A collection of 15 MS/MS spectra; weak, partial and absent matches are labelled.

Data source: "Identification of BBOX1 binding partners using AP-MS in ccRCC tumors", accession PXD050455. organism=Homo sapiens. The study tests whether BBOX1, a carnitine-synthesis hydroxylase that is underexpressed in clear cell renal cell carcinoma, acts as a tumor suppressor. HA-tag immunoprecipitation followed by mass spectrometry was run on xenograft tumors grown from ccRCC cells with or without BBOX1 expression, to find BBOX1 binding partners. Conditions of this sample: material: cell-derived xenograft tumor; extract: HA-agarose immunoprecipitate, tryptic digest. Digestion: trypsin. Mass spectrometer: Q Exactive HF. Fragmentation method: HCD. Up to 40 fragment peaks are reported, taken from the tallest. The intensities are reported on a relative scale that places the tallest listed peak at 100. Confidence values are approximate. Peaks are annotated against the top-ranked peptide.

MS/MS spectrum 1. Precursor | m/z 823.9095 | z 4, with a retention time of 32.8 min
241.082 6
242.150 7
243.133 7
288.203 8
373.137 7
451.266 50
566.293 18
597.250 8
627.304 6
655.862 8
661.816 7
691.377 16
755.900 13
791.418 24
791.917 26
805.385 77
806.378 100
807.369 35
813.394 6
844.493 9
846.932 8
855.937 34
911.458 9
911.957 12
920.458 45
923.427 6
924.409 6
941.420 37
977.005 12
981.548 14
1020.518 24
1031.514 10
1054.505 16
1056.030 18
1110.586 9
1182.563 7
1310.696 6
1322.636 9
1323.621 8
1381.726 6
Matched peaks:
288.203	y2 +LR
844.493	y7
981.548	y8 +H
1110.586	y9 +E
1310.696	y11 +SL
655.862	y11²⁺
1381.726	y12 +A
691.377	y12²⁺
755.900	y13²⁺ +E
791.418	y14²⁺ +A
855.937	y15²⁺ +E
920.458	y16²⁺ +E
977.005	y17²⁺ +L
1056.030	y19²⁺ +SA
242.150	b2 +QL
1054.505	b9
1182.563	b10 +Q
846.932	y15-H2O²⁺
911.458	y16-H2O²⁺
911.957	y16-NH3²⁺
813.394	b7-NH3
923.427	b8-H2O
924.409	b8-NH3
1322.636	b12-H2O
1323.621	b12-NH3
661.816	b12-H2O²⁺
243.133	internal-LE
791.917	y14²⁺ isotope
Possible identities:
* QLEAEKME(-18.01)LQSALEEAEASLEHEEGKILR, outside chance, 35%
* QLE(-18.01)AEKMELQSALEEAEASLEHEEGKILR, outside chance, 25%
* QLEAE(-18.01)KMELQSALEEAEASLEHEEGKILR, outside chance, 25%
* none of these, outside chance, 15%
The peaks do not settle the modification site.
Source protein: Myosin-7 (MYH7, P12883)

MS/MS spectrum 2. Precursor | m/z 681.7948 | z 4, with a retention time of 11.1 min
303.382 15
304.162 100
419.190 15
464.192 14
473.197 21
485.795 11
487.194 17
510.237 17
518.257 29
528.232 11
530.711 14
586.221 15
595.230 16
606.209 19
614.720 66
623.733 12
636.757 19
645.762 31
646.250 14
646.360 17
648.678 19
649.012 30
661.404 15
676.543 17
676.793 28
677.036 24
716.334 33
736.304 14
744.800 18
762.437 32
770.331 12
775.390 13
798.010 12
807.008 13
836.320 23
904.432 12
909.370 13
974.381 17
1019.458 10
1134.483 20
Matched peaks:
304.162	y2 +ER
419.190	y3 +D
518.257	y4 +V
646.360	y5 +K
775.390	y6 +E
904.432	y7 +E
1019.458	y8 +D
510.237	y8²⁺
1134.483	y9 +D
716.334	y12²⁺ +PTV
836.320	b7
487.194	b8²⁺ +H
530.711	b9²⁺ +S
595.230	b10²⁺ +E
645.762	b11²⁺ +T
744.800	b13²⁺ +PT
909.370	b16²⁺ +VDD
586.221	b10-H2O²⁺
636.757	b11-H2O²⁺
736.304	b13-NH3²⁺
676.543	precursor-H2O⁴⁺
676.793	precursor-NH3⁴⁺
528.232	internal-PTVDD
Possible identities:
* ESDRC(+57.02)TSHSETPTVDDEEKVDER via the M+3 peak, secure, 99%
PTMs: carbamidomethylation on C5 | Source protein: Supervillin (SVIL, O95425)

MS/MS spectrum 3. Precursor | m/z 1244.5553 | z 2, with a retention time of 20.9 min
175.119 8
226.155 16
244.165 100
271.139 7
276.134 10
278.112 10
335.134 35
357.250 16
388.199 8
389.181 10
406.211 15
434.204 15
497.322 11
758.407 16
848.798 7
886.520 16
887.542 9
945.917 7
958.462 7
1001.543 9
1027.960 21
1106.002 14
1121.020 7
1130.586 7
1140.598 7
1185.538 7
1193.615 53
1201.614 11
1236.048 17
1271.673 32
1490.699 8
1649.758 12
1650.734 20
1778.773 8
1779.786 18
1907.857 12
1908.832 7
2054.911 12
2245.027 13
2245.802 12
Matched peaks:
244.165	y2 +PK
357.250	y3 +L
886.520	y8
1001.543	y9 +D
1130.586	y10 +E
1201.614	y11 +A
1490.699	y13 +C(+57.02)Q(+0.98)
1650.734	y14 +C(+57.02)
1779.786	y15 +E
1907.857	y16 +Q
2054.911	y17 +F
1027.960	y17²⁺
1106.002	y19²⁺ +GV
278.112	b2 +YN
335.134	b3 +G
434.204	b4 +V
226.155	y2-H2O
945.917	y16-NH3²⁺
406.211	a4
1236.048	precursor-NH3²⁺
271.139	internal-NGV
276.134	internal-FQ
Possible identities:
* YNGVFQEC(+57.02)C(+57.02)Q(+0.98)AEDKGAC(+57.02)LLPK, probable, 95%
PTMs: carbamidomethylation on C8, carbamidomethylation on C9, deamidation on Q10 and carbamidomethylation on C17 | Source protein: Albumin (ALB, P02769)

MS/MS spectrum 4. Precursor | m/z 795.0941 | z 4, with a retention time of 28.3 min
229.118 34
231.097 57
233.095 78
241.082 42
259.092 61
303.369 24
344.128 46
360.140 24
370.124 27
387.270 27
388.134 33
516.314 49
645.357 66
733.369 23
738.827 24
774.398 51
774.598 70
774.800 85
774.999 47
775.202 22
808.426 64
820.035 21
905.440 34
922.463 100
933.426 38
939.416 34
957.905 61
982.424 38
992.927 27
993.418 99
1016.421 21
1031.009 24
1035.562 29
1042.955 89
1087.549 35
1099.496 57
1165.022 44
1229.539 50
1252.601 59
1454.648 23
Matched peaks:
387.270	y3 +LVR
516.314	y4 +E
645.357	y5 +E
808.426	y6 +Y
922.463	y7 +N
1035.562	y8 +I
1252.601	y10 +GC(+57.02)
939.416	y24³⁺
982.424	y25³⁺ +E
233.095	b2 +MT
905.440	y7-NH3
344.128	b3-H2O
360.140	internal-TEE
370.124	internal-EEE-H2O
388.134	internal-EEE
Possible identities:
* MTEEEVEMLVAGHEDSNGC(+57.02)INYEELVR with an aluminium ion in place of three protons (+23.958 Da) (unlocalised), uncertain, 40%
* none of these, uncertain, 60%

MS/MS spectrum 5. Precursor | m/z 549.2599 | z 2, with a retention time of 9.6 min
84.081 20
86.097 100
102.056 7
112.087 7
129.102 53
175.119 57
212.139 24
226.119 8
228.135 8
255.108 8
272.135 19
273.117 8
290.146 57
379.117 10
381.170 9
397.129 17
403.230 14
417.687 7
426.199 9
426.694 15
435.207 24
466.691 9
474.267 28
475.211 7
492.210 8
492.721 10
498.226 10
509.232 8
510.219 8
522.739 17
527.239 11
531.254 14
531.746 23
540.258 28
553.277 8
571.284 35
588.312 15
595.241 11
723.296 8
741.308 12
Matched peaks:
175.119	y1 +R
290.146	y2 +D
403.230	y3 +I
474.267	y4 +A
588.312	y5 +N
741.308	y6 +E(+23.96)
435.207	y7²⁺ +K
492.721	y8²⁺ +D
510.219	b4
272.135	y2-H2O
273.117	y2-NH3
571.284	y5-NH3
723.296	y6-H2O
426.199	y7-H2O²⁺
426.694	y7-NH3²⁺
492.210	b4-H2O
540.258	precursor-H2O²⁺
379.117	internal-DKE(+23.96)-H2O
397.129	internal-DKE(+23.96)
84.081	Imm-K-NH3
86.097	Imm-L/I
112.087	Imm-R-NH3
Possible identities:
* LDKENAIDR with an aluminium ion in place of three protons (+23.958 Da) (unlocalised), uncertain, 45%
* LDKENALDR plus an aluminium ion in place of three protons (+23.958 Da), site not determined, uncertain, 45%
Leucine and isoleucine cannot be told apart here.

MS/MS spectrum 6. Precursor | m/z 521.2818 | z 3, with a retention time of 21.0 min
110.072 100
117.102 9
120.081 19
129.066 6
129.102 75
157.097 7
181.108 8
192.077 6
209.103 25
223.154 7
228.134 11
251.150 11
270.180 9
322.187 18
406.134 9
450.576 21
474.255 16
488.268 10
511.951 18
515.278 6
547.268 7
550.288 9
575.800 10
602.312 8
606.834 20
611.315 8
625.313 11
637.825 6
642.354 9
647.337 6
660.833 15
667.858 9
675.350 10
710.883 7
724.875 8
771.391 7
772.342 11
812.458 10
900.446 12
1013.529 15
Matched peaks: no assignments
Possible identities: no peptide assigned

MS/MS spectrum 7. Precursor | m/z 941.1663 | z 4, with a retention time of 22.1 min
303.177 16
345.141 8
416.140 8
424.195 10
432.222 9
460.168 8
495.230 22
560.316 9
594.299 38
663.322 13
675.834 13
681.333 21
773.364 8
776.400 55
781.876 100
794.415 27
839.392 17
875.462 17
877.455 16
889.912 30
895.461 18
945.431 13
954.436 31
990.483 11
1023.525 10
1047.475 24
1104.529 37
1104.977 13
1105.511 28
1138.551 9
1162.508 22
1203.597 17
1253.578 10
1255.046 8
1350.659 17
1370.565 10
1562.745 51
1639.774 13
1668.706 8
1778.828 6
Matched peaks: no assignments
Possible identities: no reliable match

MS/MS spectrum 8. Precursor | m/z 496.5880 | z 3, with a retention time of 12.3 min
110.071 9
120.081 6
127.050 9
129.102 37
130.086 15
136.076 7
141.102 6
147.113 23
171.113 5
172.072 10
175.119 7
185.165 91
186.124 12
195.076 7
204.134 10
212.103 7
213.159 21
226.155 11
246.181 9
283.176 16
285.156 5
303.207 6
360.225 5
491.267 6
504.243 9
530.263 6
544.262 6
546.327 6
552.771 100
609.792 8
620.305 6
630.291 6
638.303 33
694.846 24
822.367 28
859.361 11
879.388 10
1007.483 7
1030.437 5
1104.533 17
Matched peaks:
147.113	y1 +K
246.181	y2 +V
360.225	y3 +N
491.267	y4 +M
620.305	y5 +E
822.367	y7 +SD
1007.483	y8 +K(+57.02)
504.243	y8²⁺
1104.533	y9 +P
552.771	y9²⁺
609.792	y10²⁺ +N
638.303	y11²⁺ +G
694.846	y12²⁺ +L
213.159	b2 +VL
129.102	y1-H2O
130.086	y1-NH3
544.262	y9-NH3²⁺
185.165	a2
171.113	internal-LG
172.072	internal-GN
212.103	internal-NP
283.176	internal-PK(+57.02)
285.156	internal-LGN
Possible identities:
* VLGNPK(+57.02)SDEMNVK, favoured, 65%
* VLGNPKSD(+57.02)EMNVK, outside chance, 5%
* none of these, outside chance, 30%
The peaks do not settle the modification site.

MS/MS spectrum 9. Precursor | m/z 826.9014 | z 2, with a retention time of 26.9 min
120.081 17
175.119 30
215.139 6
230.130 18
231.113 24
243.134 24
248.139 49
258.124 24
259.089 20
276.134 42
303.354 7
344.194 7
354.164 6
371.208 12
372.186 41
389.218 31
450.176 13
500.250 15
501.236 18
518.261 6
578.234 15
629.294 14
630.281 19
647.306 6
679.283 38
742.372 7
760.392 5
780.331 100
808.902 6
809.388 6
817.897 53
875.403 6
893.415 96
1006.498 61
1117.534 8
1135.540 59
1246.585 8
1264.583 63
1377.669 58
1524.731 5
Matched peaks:
1006.498	y9
1135.540	y10 +E
1264.583	y11 +E
1524.731	y13 +FL
276.134	b2 +QF
389.218	b3 +L
518.261	b4 +E
647.306	b5 +E
1117.534	y10-H2O
258.124	b2-H2O
371.208	b3-H2O
500.250	b4-H2O
501.236	b4-NH3
629.294	b5-H2O
630.281	b5-NH3
248.139	a2
817.897	precursor-H2O²⁺
215.139	internal-LE-CO
243.134	internal-LE
372.186	internal-NKE
120.081	Imm-F
Possible identities:
* QFLEEAMTNANKEK, probable, 90%
PTMs: none | Source protein: Coiled-coil domain-containing protein 158 (CCDC158, Q5M9N0)

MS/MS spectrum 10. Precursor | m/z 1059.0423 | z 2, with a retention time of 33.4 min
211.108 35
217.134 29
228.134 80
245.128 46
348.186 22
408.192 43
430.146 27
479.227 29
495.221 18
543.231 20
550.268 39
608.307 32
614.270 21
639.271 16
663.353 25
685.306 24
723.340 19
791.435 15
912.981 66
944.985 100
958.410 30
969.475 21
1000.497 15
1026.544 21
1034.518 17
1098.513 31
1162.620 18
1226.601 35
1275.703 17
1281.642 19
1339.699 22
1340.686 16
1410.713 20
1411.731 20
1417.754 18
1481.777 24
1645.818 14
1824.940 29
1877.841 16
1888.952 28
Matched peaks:
348.186	y3 +NSK
495.221	y4 +M(+15.99)
608.307	y5 +L
723.340	y6 +D
969.475	y8 +FV
1098.513	y9 +E
1226.601	y10 +K
1339.699	y11 +L
1410.713	y12 +A
1481.777	y13 +A
1888.952	y16 +PFY
944.985	y16²⁺
228.134	b2 +VQ
1034.518	y9-CH4SO
912.981	y16-CH4SO²⁺
1000.497	y17-NH3²⁺
211.108	b2-NH3
1026.544	precursor-CH4SO²⁺
217.134	internal-PF-CO
245.128	internal-PF
408.192	internal-PFY
479.227	internal-PFYA
550.268	internal-PFYAA
663.353	internal-PFYAAL
Possible identities:
* VQPFYAALKEFVDLM(+15.99)NSK via the M+1 peak, secure, 99%
PTMs: oxidation on M15 | Source protein: Gamma-butyrobetaine dioxygenase (BBOX1, O75936)

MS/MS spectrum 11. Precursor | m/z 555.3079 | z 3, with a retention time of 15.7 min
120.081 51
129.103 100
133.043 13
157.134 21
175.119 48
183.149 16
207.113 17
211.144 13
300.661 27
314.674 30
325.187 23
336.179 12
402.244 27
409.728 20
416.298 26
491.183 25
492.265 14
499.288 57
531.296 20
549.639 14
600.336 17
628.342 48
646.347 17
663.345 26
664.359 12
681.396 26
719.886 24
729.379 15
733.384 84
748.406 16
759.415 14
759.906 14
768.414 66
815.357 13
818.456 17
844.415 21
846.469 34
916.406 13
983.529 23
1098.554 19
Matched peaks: no assignments
Possible identities: unassigned

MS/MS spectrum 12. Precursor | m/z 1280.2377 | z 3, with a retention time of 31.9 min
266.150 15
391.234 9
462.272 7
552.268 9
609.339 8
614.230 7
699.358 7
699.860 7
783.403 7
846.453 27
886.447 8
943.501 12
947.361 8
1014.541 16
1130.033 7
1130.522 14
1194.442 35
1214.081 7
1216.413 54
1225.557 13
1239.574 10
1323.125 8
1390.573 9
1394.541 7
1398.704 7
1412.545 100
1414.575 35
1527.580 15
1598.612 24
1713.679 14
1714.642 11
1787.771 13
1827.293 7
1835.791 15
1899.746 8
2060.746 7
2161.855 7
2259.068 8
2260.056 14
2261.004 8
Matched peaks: no assignments
Possible identities: unassigned

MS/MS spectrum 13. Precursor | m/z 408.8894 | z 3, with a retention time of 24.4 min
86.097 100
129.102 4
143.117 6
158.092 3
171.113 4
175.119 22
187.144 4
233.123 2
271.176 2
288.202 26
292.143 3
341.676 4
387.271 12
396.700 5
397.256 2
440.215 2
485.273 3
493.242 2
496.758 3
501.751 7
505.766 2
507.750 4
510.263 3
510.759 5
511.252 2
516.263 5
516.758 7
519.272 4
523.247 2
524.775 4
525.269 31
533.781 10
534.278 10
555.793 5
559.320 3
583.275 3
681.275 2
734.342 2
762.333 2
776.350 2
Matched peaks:
175.119	y1 +R
288.202	y2 +L
387.271	y3 +V
583.275	y5 +GD(+23.96)
292.143	y5²⁺
341.676	y6²⁺ +V
505.766	y9²⁺ +LSQ
158.092	y1-NH3
271.176	y2-NH3
396.700	y7-H2O²⁺
440.215	y8-H2O²⁺
496.758	y9-H2O²⁺
187.144	a2
86.097	Imm-L/I
Possible identities:
* ITLSQVGDVLR + an aluminium ion in place of three protons (+23.958 Da) (site open), probable, 90%
Source protein: Myosin light chain 1/3, skeletal muscle isoform (MYL1, P05976)

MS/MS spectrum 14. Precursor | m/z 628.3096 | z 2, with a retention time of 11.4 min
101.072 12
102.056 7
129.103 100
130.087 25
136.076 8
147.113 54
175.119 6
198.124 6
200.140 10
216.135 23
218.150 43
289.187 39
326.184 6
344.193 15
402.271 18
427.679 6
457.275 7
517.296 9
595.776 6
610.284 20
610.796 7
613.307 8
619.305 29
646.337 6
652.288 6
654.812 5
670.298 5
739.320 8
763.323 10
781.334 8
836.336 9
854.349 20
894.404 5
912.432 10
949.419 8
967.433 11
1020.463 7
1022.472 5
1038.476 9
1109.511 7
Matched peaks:
147.113	y1 +K
218.150	y2 +A
289.187	y3 +A
402.271	y4 +I
517.296	y5 +D
646.337	y6 +E
912.432	y8 +LE(+23.96)
216.135	b2 +SK
344.193	b3 +Q
457.275	b4 +L
610.284	b5 +E(+23.96)
739.320	b6 +E
854.349	b7 +D
427.679	b7²⁺
967.433	b8 +I
1038.476	b9 +A
1109.511	b10 +A
129.103	y1-H2O
130.087	y1-NH3
200.140	y2-H2O
781.334	y7-H2O
1022.472	y9-H2O
198.124	b2-H2O
326.184	b3-H2O
836.336	b7-H2O
949.419	b8-H2O
1020.463	b9-H2O
619.305	precursor-H2O²⁺
101.072	Imm-Q
102.056	Imm-E
Possible identities:
* SKQLEEDIAAK and an aluminium ion in place of three protons (+23.958 Da), position not fixed by the fragments, probable, 90%
Source protein: Isoform 6 of Tropomyosin alpha-1 chain (TPM1, P09493-6)

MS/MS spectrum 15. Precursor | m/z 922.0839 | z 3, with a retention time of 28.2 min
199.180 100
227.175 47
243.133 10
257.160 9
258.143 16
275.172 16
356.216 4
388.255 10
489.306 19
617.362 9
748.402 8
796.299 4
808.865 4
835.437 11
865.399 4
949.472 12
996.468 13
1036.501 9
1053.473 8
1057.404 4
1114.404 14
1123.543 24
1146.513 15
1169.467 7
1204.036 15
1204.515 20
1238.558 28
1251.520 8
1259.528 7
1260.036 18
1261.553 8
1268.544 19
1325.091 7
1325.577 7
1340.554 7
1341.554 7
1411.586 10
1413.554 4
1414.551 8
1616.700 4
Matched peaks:
275.172	y2 +QK
388.255	y3 +I
489.306	y4 +T
617.362	y5 +Q
748.402	y6 +M
835.437	y7 +S
949.472	y8 +N
1036.501	y9 +S
1123.543	y10 +S
1238.558	y11 +D
227.175	b2 +LL
356.216	b3 +E
796.299	b7
1057.404	b9 +FN
1413.554	b13
257.160	y2-H2O
258.143	y2-NH3
199.180	a2
243.133	internal-LE
Possible identities:
* LLEDGEDFNLGDALDSSNSMQTIQK + an aluminium ion in place of three protons (+23.958 Da) (site open), probable, 90%
Source protein: Keratin, type I cytoskeletal 18 (KRT18, P05783)